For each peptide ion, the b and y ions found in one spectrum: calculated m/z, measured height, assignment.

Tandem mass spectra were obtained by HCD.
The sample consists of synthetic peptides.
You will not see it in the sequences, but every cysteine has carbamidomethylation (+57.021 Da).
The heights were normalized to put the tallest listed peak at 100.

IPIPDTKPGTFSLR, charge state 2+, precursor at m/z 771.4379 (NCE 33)
175.119 = 10.0 y1
211.144 = 72.0 b2
288.203 = 6.0 y2
324.228 = 11.0 b3
375.235 = 1.0 y3
389.216 = 3.0 y7²⁺
421.281 = 1.0 b4
453.264 = 3.0 y8²⁺
503.788 = 11.0 y9²⁺
522.303 = 2.0 y4
536.308 = 3.0 b5
561.301 = 4.0 y10²⁺
609.828 = 100.0 y11²⁺
666.370 = 8.0 y12²⁺
680.373 = 4.0 y6
714.896 = 13.0 y13²⁺
765.451 = 3.0 b7
777.425 = 85.0 y7
905.520 = 7.0 y8
1006.568 = 22.0 y9
1121.595 = 7.0 y10
1218.648 = 89.0 y11
1331.732 = 12.0 y12
1428.785 = 2.0 y13

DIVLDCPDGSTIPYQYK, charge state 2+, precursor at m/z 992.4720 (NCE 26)
147.113 = 2.0 y1
229.118 = 19.0 b2
310.176 = 7.0 y2
328.187 = 38.0 b3
438.235 = 4.0 y3
441.271 = 8.0 b4
556.298 = 7.0 b5
601.298 = 2.0 y4
634.812 = 3.0 y11²⁺
698.351 = 100.0 y5
714.827 = 11.0 y12²⁺
716.328 = 10.0 b6
811.435 = 4.0 y6
828.882 = 5.0 y14²⁺
878.417 = 6.0 y15²⁺
912.483 = 4.0 y7
985.430 = 2.0 b9
999.515 = 2.0 y8
1056.536 = 5.0 y9
1072.462 = 3.0 b10
1171.563 = 3.0 y10
1173.509 = 2.0 b11
1268.616 = 40.0 y11
1286.593 = 5.0 b12
1428.646 = 8.0 y12
1543.673 = 7.0 y13
1656.757 = 3.0 y14

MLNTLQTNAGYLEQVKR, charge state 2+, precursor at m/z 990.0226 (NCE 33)
175.119 = 50.0 y1
245.132 = 51.1 b2
303.214 = 24.4 y2
359.175 = 47.8 b3
402.282 = 15.6 y3
460.222 = 65.6 b4
530.341 = 31.1 y4
573.307 = 18.9 b5
589.320 = 1.1 y10²⁺
639.844 = 3.3 y11²⁺
659.383 = 23.3 y5
701.365 = 6.7 b6
703.873 = 7.8 y12²⁺
760.415 = 8.9 y13²⁺
772.468 = 28.9 y6
810.939 = 6.7 y14²⁺
867.960 = 15.6 y15²⁺
916.456 = 2.2 b8
924.502 = 4.4 y16²⁺
935.531 = 15.6 y7
987.493 = 5.6 b9
992.552 = 70.0 y8
1063.589 = 43.3 y9
1177.632 = 58.9 y10
1278.680 = 100.0 y11
1406.739 = 93.3 y12
1519.823 = 25.6 y13
1620.870 = 11.1 y14
1734.913 = 6.7 y15

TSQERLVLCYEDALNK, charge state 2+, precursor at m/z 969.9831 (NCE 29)
147.113 = 27.0 y1
261.156 = 91.0 y2
374.240 = 30.0 y3
445.277 = 56.0 y4
544.282 = 8.0 b9²⁺
560.304 = 21.0 y5
602.289 = 9.0 b5
625.814 = 6.0 b10²⁺
689.346 = 11.0 y6
690.335 = 10.0 b11²⁺
715.373 = 8.0 b6
747.393 = 10.0 y12²⁺
747.848 = 43.0 b12²⁺
783.367 = 18.0 b13²⁺
814.442 = 56.0 b7
852.410 = 7.0 y7
875.943 = 6.0 y14²⁺
919.459 = 5.0 y15²⁺
927.526 = 76.0 b8
1012.440 = 18.0 y8
1087.556 = 39.0 b9
1125.525 = 15.0 y9
1224.593 = 7.0 y10
1250.620 = 24.0 b10
1337.677 = 6.0 y11
1379.662 = 35.0 b11
1493.778 = 4.0 y12
1494.689 = 100.0 b12
1565.726 = 50.0 b13
1678.811 = 62.0 b14
1792.853 = 22.0 b15

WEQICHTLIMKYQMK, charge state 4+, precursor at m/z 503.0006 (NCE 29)
136.075 = 47.2 imm(Y)
147.113 = 58.3 y1
278.153 = 23.6 y2
285.141 = 6.9 y4²⁺
316.129 = 15.3 b2
349.189 = 5.6 y5²⁺
406.212 = 13.9 y3
414.709 = 19.4 y6²⁺
431.567 = 4.2 y10³⁺
471.251 = 20.8 y7²⁺
522.605 = 20.8 y12³⁺
527.793 = 12.5 y8²⁺
565.291 = 16.7 y13³⁺
569.275 = 100.0 y4
578.317 = 22.2 y9²⁺
608.305 = 31.9 y14³⁺
621.630 = 5.6 b14³⁺
646.846 = 73.6 y10²⁺
697.370 = 91.7 y5
726.862 = 47.2 y11²⁺
783.404 = 41.7 y12²⁺
828.411 = 62.5 y6
941.495 = 19.4 y7
1155.626 = 5.6 y9

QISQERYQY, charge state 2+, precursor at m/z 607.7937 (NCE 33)
182.081 = 11.0 y1
242.150 = 8.0 b2
310.140 = 3.0 y2
329.182 = 4.0 b3
517.257 = 9.0 b8²⁺
629.304 = 12.0 y4
758.347 = 18.0 y5
886.405 = 12.0 y6
905.448 = 4.0 b7
973.437 = 100.0 y7
1033.506 = 1.0 b8
1086.521 = 6.0 y8

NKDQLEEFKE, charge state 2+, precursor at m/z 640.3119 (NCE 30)
148.060 = 7.0 y1
243.145 = 31.0 b2
276.155 = 68.0 y2
358.172 = 30.0 b3
423.224 = 49.0 y3
486.231 = 25.0 b4
552.266 = 23.0 y4
583.290 = 35.0 y9²⁺
599.315 = 13.0 b5
681.309 = 24.0 y5
728.357 = 20.0 b6
794.393 = 23.0 y6
857.400 = 32.0 b7
922.452 = 23.0 y7
1004.468 = 46.0 b8
1037.479 = 100.0 y8

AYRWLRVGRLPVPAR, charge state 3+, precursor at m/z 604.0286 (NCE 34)
175.119 = 100.0 y1
235.108 = 5.9 b2
246.156 = 50.0 y2
270.169 = 2.9 y5²⁺
343.209 = 11.8 y3
391.209 = 8.8 b3
423.740 = 5.9 b6²⁺
442.277 = 2.9 y4
482.806 = 5.9 y9²⁺
501.785 = 2.9 b8²⁺
539.330 = 35.3 y5
579.836 = 8.8 b9²⁺
652.414 = 17.7 y6
710.438 = 5.9 y12²⁺
818.483 = 11.8 b14²⁺

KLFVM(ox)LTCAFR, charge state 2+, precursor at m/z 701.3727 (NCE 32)
175.119 = 37.5 y1
242.186 = 35.4 b2
322.187 = 10.4 y2
389.255 = 33.3 b3
393.224 = 8.3 y3
457.715 = 10.4 y7²⁺
488.323 = 27.1 b4
553.255 = 22.9 y4
580.783 = 10.4 y9²⁺
635.359 = 2.1 b5
637.325 = 4.2 y10²⁺
654.303 = 62.5 y5
748.443 = 4.2 b6
767.387 = 79.1 y6
914.422 = 77.1 y7
1013.491 = 52.1 y8
1080.558 = 6.2 b9
1160.559 = 100.0 y9
1227.626 = 4.2 b10
1273.643 = 29.2 y10

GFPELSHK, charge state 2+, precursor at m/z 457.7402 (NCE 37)
147.113 = 33.3 y1
205.097 = 16.7 b2
284.172 = 69.4 y2
355.695 = 88.9 y6²⁺
371.204 = 61.1 y3
484.288 = 80.6 y4
613.330 = 83.3 y5
710.383 = 100.0 y6

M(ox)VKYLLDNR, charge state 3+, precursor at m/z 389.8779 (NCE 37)
175.119 = 21.0 y1
247.111 = 8.0 b2
289.162 = 100.0 y2
375.206 = 4.0 b3
404.189 = 43.0 y3
517.273 = 19.0 y4
538.269 = 9.0 b4
630.357 = 4.0 y5
651.353 = 2.0 b5
793.420 = 3.0 y6